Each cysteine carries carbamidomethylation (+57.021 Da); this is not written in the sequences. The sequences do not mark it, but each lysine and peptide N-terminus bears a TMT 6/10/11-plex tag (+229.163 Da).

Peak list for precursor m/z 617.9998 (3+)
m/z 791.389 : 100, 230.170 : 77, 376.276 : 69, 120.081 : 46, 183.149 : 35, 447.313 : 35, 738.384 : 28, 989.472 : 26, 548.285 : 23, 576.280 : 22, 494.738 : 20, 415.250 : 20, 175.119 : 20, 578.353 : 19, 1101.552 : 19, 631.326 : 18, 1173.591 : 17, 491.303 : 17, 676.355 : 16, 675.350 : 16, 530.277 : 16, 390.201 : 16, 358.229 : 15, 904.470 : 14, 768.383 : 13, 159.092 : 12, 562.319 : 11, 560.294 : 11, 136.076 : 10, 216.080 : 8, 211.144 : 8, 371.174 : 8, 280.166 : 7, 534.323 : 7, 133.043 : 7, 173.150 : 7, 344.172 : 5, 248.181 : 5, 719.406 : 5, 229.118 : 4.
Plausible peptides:
  QGFNDLPICMAK: 99%
Precursor mass error: -0.7 ppm; Intensity explained: 63%; Order taken from the database: P7-I8
Ion assignments: 120.081 imm(F), 133.043 imm(C(cam)), 183.149 internal-LP-CO, 211.144 internal-LP, 229.118 internal-DL, 230.170 intact tag, 358.229 b1, 371.174 internal-PIC, 376.276 y1, 415.250 b2, 447.313 y2, 534.323 a3, 562.319 b3, 578.353 y3, 676.355 b4, 738.384 y4, 791.389 b5, 904.470 b6

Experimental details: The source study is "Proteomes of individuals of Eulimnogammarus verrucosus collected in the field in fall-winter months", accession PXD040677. The sample: organism: Eulimnogammarus verrucosus; material: whole body; setting: lake littoral, field collected. Digestion protease: trypsin. Mass spectrometer: Q Exactive HF. Peaks come from MaxQuant's processed lists, in which most multiply charged fragments are given as 1+.